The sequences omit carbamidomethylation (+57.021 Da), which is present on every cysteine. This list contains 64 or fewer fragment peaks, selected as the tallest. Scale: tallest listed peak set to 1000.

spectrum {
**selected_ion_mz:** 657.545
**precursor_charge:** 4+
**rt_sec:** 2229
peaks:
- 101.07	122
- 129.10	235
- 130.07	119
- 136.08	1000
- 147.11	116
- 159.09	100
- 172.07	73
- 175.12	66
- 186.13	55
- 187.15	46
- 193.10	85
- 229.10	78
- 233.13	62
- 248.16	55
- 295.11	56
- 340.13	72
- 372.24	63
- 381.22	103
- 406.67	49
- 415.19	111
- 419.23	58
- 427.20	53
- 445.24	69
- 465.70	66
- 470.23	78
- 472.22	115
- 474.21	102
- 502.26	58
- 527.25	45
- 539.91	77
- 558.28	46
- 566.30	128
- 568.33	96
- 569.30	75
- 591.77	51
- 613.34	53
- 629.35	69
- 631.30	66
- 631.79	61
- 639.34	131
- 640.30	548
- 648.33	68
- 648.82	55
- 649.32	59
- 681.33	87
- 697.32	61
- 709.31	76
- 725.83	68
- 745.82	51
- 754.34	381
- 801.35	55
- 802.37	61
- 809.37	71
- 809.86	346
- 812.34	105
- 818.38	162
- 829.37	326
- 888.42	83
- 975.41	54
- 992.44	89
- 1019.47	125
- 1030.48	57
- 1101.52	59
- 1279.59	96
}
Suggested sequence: KNNDWNGYQGGNPYSNHDFGNTK
Conf.: confident, 99%
Modifications: none
Formula: C113H155N35O39
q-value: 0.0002
Observed mass: 2626.151 Da
Ion assignments: 101.07 (Imm-Q), 129.10 (y1-H2O), 136.08 (Imm-Y), 147.11 (y1), 159.09 (Imm-W), 172.07 (int NG), 229.10 (int NN), 248.16 (y2), 406.67 (b7-NH3^2), 415.19 (b7^2), 419.23 (y4), 427.20 (y11^3), 472.22 (b4), 566.30 (y5), 591.77 (y10^2), 631.30 (y11-H2O^2), 631.79 (y11-NH3^2), 640.30 (y11^2), 681.33 (y6), 697.32 (y12^2), 725.83 (y13^2), 745.82 (y14-NH3^2), 754.34 (y14^2), 809.37 (y15-H2O^2), 809.86 (y15-NH3^2), 812.34 (b7-NH3), 818.38 (y7), 829.37 (b7), 975.41 (b8-NH3), 992.44 (b8), 1019.47 (y9), 1279.59 (y11)

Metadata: Sample details: material: bacterial cells; medium: meat simulation medium; time: exponential growth phase. The digestion used trypsin. Mass spectrometer Q Exactive HF-X, fragmentation HCD.